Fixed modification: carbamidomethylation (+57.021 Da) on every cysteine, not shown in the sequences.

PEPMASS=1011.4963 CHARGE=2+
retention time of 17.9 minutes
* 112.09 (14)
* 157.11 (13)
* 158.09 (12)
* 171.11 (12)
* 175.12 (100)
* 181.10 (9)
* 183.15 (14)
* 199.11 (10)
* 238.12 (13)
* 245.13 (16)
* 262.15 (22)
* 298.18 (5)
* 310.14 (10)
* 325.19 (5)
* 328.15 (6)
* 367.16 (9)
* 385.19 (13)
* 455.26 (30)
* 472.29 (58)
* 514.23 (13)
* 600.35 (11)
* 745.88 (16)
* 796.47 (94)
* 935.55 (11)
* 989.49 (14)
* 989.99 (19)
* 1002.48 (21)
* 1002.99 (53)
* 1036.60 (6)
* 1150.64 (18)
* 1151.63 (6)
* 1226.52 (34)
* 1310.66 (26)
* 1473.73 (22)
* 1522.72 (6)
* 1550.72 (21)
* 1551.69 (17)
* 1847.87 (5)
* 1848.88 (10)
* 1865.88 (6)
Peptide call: FGPTEYCNTRPVQPISR
ID confidence: 0.90
Competing matches: none in contention
Formula: C88H136N26O27S
Monoisotopic mass: 2020.9789 Da
Mass error: -0.4 ppm
Intensity explained: 88%
Cleavages seen: 6 of 16
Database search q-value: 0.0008
Neutral mass: 2020.978 Da
Residues whose order the peaks leave open: F1-E5, Y6-R10, P11-V12, P14-I15
Matched peaks: 175.12 = y1; 262.15 = y2; 472.29 = y4; 600.35 = y5; 796.47 = y7; 745.88 = y12++; 1226.52 = b10; 1550.72 = b13; 1847.87 = b16; 157.11 = y1-H2O; 158.09 = y1-NH3; 245.13 = y2-NH3; 455.26 = y4-NH3; 935.55 = y8-NH3; 1036.60 = y9-NH3; 1150.64 = y10-NH3; 1310.66 = y11-NH3; 1473.73 = y12-NH3; 385.19 = b4-H2O; 514.23 = b5-H2O; 1522.72 = a13; 1002.48 = p-H2O++; 1002.99 = p-NH3++; 171.11 = int(PT-CO); 181.10 = int(PT-H2O); 199.11 = int(PT); 298.18 = int(PIS); 310.14 = int(PTE-H2O); 325.19 = int(PVQ); 328.15 = int(PTE); 112.09 = imm R-NH3; 1848.88 = b16 M+1

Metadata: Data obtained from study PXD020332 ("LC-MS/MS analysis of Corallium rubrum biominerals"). The sample was obtained from Corallium rubrum. Experimental condition: material: sclerites; extract: insoluble organic matrix (acetic acid insoluble); setting: aquarium-cultured colonies, 18 °C seawater. Protein cleavage by trypsin. Instrument for these spectra: Q Exactive HF.